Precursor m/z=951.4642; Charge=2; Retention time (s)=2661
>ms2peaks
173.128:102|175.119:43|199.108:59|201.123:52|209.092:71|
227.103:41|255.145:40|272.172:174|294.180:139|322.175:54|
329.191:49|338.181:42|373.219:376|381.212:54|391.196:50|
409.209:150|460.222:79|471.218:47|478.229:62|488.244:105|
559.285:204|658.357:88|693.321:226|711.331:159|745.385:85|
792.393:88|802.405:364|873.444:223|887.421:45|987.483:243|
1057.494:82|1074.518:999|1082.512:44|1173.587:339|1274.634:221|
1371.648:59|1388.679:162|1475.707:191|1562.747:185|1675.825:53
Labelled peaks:
175.119: y1 +R
272.172: y2 +P
373.219: y3 +T
488.244: y4 +D
559.285: y5 +A
658.357: y6 +V
745.385: y7 +S
802.405: y8 +G
873.444: y9 +A
987.483: y10 +N
1074.518: y11 +S
1173.587: y12 +V
1274.634: y13 +T
1388.679: y14 +N
1475.707: y15 +S
1562.747: y16 +S
1675.825: y17 +L
227.103: b2 +EP
255.145: y2-NH3
471.218: y4-NH3
1057.494: y11-NH3
1371.648: y14-NH3
209.092: b2-H2O
322.175: b3-H2O
409.209: b4-H2O
711.331: b7-H2O
1082.512: b11-H2O
199.108: a2
173.128: internal LS-CO
201.123: internal LS
First choice: EPLSSNTVSNAGSVADTPR
Estimated probability: 99%
Modifications: none
Elemental formula: C77H128N24O32
Mass error: +0.6 ppm
Backbone bonds with an ion: 17 of 18
Species: Drosophila melanogaster
Observed mass: 1900.914 Da

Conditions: Sample organism: Drosophila melanogaster. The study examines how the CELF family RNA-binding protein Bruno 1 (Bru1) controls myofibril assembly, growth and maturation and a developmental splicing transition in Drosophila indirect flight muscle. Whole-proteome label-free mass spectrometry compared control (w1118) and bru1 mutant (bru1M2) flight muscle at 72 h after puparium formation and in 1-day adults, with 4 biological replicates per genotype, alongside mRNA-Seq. Sample conditions: material: flight muscle. Protein cleavage by trypsin. Instrument = Q Exactive HF; fragmentation = HCD.